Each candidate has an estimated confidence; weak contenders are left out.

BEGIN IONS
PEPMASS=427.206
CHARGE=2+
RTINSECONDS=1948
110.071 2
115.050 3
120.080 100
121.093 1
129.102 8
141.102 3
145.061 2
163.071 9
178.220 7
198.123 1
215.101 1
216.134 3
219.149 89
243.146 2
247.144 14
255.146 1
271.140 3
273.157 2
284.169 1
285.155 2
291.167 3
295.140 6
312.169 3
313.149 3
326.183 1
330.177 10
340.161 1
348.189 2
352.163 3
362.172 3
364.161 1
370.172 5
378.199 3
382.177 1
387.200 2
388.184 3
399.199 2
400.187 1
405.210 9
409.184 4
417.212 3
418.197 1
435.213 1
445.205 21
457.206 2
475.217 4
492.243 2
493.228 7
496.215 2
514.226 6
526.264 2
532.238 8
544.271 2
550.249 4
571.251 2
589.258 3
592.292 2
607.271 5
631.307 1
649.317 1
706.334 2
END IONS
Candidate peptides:
- FVDSK[GG]SG (99%)
PTMs: a diglycine remnant of ubiquitin on K5 | Formula: C36H56N10O14 | Calculated monoisotopic mass: 852.3977 Da | Intensity explained: 74% | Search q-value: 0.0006 | Organism: Homo sapiens | Precursor neutral mass: 852.397 Da
Peaks accounted for:
163.071 → y2
405.210 → y3
492.243 → y4
607.271 → y5
706.334 → y6
247.144 → b2
362.172 → b3
145.061 → y2-H2O
387.200 → y3-H2O
388.184 → y3-NH3
475.217 → y4-NH3
589.258 → y5-H2O
219.149 → a2
418.197 → precursor-H2O^2+
215.101 → internal VD
312.169 → internal SK[GG]-H2O
330.177 → internal SK[GG]
399.199 → internal SK[GG]S-H2O
417.212 → internal SK[GG]S
445.205 → internal DSK[GG]
532.238 → internal DSK[GG]S
544.271 → internal VDSK[GG]
120.080 → immonium F

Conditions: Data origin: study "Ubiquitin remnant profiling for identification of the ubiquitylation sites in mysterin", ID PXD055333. The sample derives from Homo sapiens. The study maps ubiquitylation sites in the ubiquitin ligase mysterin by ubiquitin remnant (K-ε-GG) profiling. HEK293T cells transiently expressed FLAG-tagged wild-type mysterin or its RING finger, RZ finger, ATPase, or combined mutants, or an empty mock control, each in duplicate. Experimental condition: strain: HEK293T; material: cells; genotype: mysterin ATPase mutant (K2426A/K2775A) overexpression; extract: K-ε-GG ubiquitin remnant peptide enrichment. Proteolysis was carried out with trypsin. The spectra come from Orbitrap Fusion Lumos, and fragmentation was by HCD.